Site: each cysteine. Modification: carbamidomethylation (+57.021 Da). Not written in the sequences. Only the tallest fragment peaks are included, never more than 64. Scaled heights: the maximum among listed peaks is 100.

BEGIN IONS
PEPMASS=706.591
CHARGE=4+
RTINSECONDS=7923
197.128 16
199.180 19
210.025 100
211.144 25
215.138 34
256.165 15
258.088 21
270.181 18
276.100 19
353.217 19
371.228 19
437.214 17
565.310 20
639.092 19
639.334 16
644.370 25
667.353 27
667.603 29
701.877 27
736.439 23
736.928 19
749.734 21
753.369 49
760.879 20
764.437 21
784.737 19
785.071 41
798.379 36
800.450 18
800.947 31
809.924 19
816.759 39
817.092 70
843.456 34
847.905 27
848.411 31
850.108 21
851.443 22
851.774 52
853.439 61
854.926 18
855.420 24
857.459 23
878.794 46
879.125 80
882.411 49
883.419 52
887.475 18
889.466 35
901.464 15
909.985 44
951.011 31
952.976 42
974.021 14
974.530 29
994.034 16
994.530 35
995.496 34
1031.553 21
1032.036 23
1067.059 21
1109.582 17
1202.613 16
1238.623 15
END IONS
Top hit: GAQAMQFGQPLVFDMAYENYMKRK
Estimated probability: 60%
Observed mass: 2822.335 Da
Peak annotations:
798.379: y12++
847.905: y13++
848.411: y13++ 13C
952.976: y15++
1202.613: y9
Likely co-fragmented peptide: GVITVKDGKTLNDELEIIEGMKFDR, charge 4, m/z 705.88; its peaks: b3 270.181, b4 371.228, y3 437.214, y4 565.310, y6 753.369, y7 882.411, y8 995.496

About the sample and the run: The study's record names Homo sapiens and Mus musculus. Enzymatic digestion was performed using trypsin. The measurements were made on Q Exactive.